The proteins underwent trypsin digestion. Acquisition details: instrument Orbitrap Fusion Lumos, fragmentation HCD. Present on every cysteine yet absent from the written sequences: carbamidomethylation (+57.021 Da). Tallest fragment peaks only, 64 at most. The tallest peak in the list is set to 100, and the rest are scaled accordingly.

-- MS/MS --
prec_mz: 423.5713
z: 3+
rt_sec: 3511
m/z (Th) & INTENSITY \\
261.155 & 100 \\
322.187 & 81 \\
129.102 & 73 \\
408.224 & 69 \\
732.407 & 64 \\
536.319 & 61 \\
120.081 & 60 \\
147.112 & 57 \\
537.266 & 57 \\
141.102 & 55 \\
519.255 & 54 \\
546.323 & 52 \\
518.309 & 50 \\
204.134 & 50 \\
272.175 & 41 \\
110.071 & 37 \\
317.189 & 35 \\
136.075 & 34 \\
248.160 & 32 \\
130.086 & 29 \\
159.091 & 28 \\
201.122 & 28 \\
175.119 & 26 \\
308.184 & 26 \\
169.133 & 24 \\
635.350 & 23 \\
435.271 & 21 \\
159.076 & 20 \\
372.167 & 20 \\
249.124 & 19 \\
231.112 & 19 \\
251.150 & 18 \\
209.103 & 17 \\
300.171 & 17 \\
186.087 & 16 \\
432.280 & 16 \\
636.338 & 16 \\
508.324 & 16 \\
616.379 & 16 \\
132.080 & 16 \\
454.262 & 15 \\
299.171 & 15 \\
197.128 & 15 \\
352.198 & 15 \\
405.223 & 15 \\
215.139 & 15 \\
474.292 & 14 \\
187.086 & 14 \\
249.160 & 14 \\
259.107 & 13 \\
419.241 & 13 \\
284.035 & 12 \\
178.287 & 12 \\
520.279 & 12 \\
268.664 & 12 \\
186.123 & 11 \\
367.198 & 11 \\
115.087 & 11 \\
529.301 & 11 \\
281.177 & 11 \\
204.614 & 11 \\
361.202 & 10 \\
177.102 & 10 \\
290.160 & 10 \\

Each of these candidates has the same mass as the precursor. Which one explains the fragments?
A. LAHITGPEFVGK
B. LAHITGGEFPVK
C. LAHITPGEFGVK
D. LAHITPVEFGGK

Answer: D (LAHITPVEFGGK). Counting the matched b and y ions gives 8 for A, 6 for B, 9 for C and 13 for D.

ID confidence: 0.99
Annotated peaks: 261.155 y3 | 322.187 b3 | 129.102 y1-18 | 408.224 y4 | 536.319 b5 | 120.081 imm. F | 147.112 y1 | 537.266 y5 | 519.255 y5-18 | 518.309 b5-18 | 204.134 y2 | 110.071 imm. H | 317.189 b6^2+ | 130.086 y1-17 | 308.184 b6-18^2+ | 169.133 int PV-28 | 435.271 b4 | 251.150 int HI | 209.103 int AH | 636.338 y6 | 508.324 a5 | 197.128 int PV | 352.198 int HIT | 215.139 int IT | 268.664 b5^2+ | 186.123 y2-18 | 367.198 y7^2+ | 204.614 y4^2+